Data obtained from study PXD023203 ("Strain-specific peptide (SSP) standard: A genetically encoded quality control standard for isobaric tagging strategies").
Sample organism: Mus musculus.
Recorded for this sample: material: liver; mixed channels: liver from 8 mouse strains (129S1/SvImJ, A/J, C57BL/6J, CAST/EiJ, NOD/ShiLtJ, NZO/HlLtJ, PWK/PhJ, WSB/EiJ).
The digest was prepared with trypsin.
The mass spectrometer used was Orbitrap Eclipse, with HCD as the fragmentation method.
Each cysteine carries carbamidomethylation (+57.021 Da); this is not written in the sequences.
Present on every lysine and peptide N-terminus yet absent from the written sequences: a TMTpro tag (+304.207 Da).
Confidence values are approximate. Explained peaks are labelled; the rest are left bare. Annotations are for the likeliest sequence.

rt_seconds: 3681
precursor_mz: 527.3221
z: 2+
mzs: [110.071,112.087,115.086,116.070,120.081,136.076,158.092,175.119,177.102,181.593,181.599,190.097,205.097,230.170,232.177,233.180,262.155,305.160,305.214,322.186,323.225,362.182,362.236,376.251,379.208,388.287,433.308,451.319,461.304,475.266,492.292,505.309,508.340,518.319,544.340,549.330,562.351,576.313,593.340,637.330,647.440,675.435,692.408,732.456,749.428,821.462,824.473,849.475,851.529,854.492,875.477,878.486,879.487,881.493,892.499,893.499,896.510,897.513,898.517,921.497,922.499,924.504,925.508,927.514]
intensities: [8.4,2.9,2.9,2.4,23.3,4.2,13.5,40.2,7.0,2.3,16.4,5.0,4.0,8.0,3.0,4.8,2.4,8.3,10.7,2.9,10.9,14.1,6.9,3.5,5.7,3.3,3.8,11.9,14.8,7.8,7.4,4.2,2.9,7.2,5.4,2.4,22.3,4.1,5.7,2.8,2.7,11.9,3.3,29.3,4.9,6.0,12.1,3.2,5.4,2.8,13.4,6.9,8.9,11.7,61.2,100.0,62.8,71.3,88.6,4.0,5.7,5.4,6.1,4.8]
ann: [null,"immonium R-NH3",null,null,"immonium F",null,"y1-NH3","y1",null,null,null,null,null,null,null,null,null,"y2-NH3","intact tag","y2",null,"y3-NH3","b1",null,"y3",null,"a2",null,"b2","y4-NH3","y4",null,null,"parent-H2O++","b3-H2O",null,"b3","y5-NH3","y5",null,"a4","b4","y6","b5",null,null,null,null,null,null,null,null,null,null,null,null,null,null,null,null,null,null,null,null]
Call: GVTLGFR
How sure: firm, 99%
Competing matches: none
Formula: C42[13C]7H81N11[15N]2O12 | Calculated monoisotopic mass: 1052.6303 Da | Mass error: -0.6 ppm | Intensity explained: 30% | Bond coverage: 6 of 6 | Measured neutral mass: 1052.630 Da